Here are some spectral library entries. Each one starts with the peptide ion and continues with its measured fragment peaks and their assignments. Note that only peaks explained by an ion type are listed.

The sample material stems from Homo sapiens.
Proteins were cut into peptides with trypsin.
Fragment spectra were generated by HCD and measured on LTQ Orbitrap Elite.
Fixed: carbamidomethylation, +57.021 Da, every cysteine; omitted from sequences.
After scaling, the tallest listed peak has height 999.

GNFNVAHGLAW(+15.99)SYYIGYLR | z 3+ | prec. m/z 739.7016
110.072 187 imm. H
120.081 553 imm. F
136.076 999 imm. Y
172.072 234 b2+
175.120 303 y1+
242.151 152 int(GLA)
451.267 90 y3+
508.290 758 y4+
609.802 191 y9-H2O++
621.375 618 y5+
784.437 616 y6+
910.455 143 b9+
947.500 275 y7+
981.492 198 b10+
1034.536 248 y8+
Confidence: probable, 90%

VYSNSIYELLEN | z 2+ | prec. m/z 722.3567
133.061 956 y1+
136.076 436 imm. Y
199.180 134 int(LL-CO)
201.124 91 int(SI)
202.083 92 int(SN)
215.139 245 int(EL-CO)
227.176 133 int(LL)
235.144 265 a2+
243.134 588 int(EL)
244.093 999 y2-H2O+
262.103 312 y2+
263.138 166 b2+
271.103 84 int(SNS-H2O)
289.116 71 int(SNS)
293.113 287 int(YE)
332.161 66 b3-H2O+
356.220 139 int(ELL)
357.177 126 y3-H2O+
375.186 106 y3+
406.198 333 int(IYE)
452.179 72 int(YSNS)
488.267 68 y4+
519.281 89 int(IYEL)
533.231 82 b5-H2O+
551.242 70 b5+
646.320 132 b6-H2O+
647.314 81 b6-NH3+
664.333 120 b6+
938.432 94 b8-H2O+
939.412 113 b8-NH3+
956.440 84 b8+
Confidence: confident, 99%